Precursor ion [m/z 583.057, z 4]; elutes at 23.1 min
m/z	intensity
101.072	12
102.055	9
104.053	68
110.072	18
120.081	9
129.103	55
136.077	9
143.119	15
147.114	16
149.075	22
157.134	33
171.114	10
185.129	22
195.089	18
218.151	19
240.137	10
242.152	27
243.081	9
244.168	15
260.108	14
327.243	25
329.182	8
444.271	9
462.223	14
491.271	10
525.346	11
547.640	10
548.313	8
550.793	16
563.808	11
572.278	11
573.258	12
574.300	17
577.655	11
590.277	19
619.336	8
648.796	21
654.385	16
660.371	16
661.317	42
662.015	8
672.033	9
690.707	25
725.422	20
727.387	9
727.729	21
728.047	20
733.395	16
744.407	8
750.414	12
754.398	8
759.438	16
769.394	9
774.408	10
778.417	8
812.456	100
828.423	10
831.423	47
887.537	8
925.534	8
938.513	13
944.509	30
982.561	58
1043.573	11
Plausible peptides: {"MQGHFTEKAQKVLGLAQDEAK": "99%"}
Formula: C101H165N29O32S
Share of listed intensity explained: 42%
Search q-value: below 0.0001
Protein's organism: Acididesulfobacillus acetoxydans
Observed mass: 2328.199 Da
Peak identities: y1 147.114, y2 218.151, y4 462.223, y5 590.277, y6 661.317, y7 774.408, y8 831.423, y9 944.509, y10 1043.573, y17 2+ 938.513, y19 3+ 690.707, y20 3+ 733.395, b2 260.108, b14 2+ 778.417, y1-H2O 129.103, y3-H2O 329.182, y5-H2O 572.278, y5-NH3 573.258, b2-NH3 243.081, b14-H2O 2+ 769.394, imm Q 101.072, imm E 102.055, imm M 104.053, imm H 110.072, imm F 120.081
Probable second peptide in the scan: ALGISAEAPLPK, charge 2, m/z 583.85; its peaks: b2 185.129, b3 242.152, y2 244.168, y5 525.346, y6 654.385, y7 725.422, y8 812.456, y9 925.534, y10 982.561

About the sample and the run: Species sampled: Acididesulfobacillus acetoxydans. Cells sonicated, proteins reduced, alkylated, captured by protein aggregation capture, trypsin digested, C8 cleanup; nanoLC EASY-nLC1000 C18 50 min gradient, Orbitrap Exploris 480 DDA, MaxQuant LFQ. Sample details: strain: DSM 29876; material: cells; medium: anoxic basal medium with glycerol and yeast extract; time: mid-exponential phase; treatment: sulfate as electron acceptor (20 mM sulfate). Digest: trypsin. Peptides were fragmented with HCD and the spectra were recorded on Orbitrap Exploris 480.